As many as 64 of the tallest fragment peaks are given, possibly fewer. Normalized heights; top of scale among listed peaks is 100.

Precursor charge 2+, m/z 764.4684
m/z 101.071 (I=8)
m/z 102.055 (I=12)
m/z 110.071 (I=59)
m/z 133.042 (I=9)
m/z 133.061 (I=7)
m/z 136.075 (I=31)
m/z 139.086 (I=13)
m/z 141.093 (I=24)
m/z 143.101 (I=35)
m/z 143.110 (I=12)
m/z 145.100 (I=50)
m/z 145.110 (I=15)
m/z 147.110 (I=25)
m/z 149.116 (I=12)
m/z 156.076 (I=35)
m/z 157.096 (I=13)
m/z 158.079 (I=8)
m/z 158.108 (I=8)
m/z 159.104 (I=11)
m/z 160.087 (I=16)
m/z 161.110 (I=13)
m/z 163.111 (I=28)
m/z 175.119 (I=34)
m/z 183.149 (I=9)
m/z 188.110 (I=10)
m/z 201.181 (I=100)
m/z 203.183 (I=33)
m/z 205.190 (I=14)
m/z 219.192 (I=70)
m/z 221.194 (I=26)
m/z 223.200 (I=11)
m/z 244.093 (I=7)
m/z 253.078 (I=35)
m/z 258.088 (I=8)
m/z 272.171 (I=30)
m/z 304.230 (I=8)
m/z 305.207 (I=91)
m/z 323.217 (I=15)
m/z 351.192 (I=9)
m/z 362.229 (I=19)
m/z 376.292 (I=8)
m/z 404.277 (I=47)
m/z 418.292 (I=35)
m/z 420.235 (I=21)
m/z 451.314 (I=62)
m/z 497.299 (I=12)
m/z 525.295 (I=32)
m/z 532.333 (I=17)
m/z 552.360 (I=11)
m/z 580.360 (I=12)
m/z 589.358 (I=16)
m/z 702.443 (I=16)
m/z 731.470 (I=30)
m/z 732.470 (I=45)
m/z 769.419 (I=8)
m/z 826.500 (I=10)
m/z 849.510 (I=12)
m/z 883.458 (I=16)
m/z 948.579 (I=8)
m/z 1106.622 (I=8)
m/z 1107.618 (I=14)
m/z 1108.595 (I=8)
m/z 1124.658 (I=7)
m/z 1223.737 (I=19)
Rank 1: [iTRAQ8plex]-VQGIFVEK[iTRAQ8plex] [very strong]
Formula: C57[13C]14H118N16[15N]2O18 | Monoisotopic mass: 1526.9282 Da | Explained intensity: 17% | Bonds covered: 7 of 7
Peak annotations:
m/z 101.071 (I=8) Imm-Q
m/z 102.055 (I=12) Imm-E
m/z 110.071 (I=59) none
m/z 133.042 (I=9) none
m/z 133.061 (I=7) none
m/z 136.075 (I=31) none
m/z 139.086 (I=13) none
m/z 141.093 (I=24) none
m/z 143.101 (I=35) none
m/z 143.110 (I=12) none
m/z 145.100 (I=50) none
m/z 145.110 (I=15) none
m/z 147.110 (I=25) none
m/z 149.116 (I=12) none
m/z 156.076 (I=35) none
m/z 157.096 (I=13) none
m/z 158.079 (I=8) none
m/z 158.108 (I=8) none
m/z 159.104 (I=11) none
m/z 160.087 (I=16) none
m/z 161.110 (I=13) none
m/z 163.111 (I=28) none
m/z 175.119 (I=34) none
m/z 183.149 (I=9) none
m/z 188.110 (I=10) none
m/z 201.181 (I=100) none
m/z 203.183 (I=33) none
m/z 205.190 (I=14) none
m/z 219.192 (I=70) none
m/z 221.194 (I=26) none
m/z 223.200 (I=11) none
m/z 244.093 (I=7) none
m/z 253.078 (I=35) none
m/z 258.088 (I=8) none
m/z 272.171 (I=30) none
m/z 304.230 (I=8) none
m/z 305.207 (I=91) none
m/z 323.217 (I=15) none
m/z 351.192 (I=9) none
m/z 362.229 (I=19) none
m/z 376.292 (I=8) none
m/z 404.277 (I=47) b1
m/z 418.292 (I=35) none
m/z 420.235 (I=21) none
m/z 451.314 (I=62) y1
m/z 497.299 (I=12) none
m/z 525.295 (I=32) none
m/z 532.333 (I=17) b2
m/z 552.360 (I=11) none
m/z 580.360 (I=12) y2
m/z 589.358 (I=16) b3
m/z 702.443 (I=16) b4
m/z 731.470 (I=30) none
m/z 732.470 (I=45) none
m/z 769.419 (I=8) none
m/z 826.500 (I=10) y4
m/z 849.510 (I=12) b5
m/z 883.458 (I=16) none
m/z 948.579 (I=8) b6
m/z 1106.622 (I=8) none
m/z 1107.618 (I=14) y7-NH3
m/z 1108.595 (I=8) none
m/z 1124.658 (I=7) y7
m/z 1223.737 (I=19) none

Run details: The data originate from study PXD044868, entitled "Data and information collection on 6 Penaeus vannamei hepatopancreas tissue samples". Material from Penaeus vannamei was analysed. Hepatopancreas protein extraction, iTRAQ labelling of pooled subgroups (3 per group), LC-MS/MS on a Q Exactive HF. Protein cleavage by trypsin. The mass spectrometer used for acquisition was Q Exactive HF.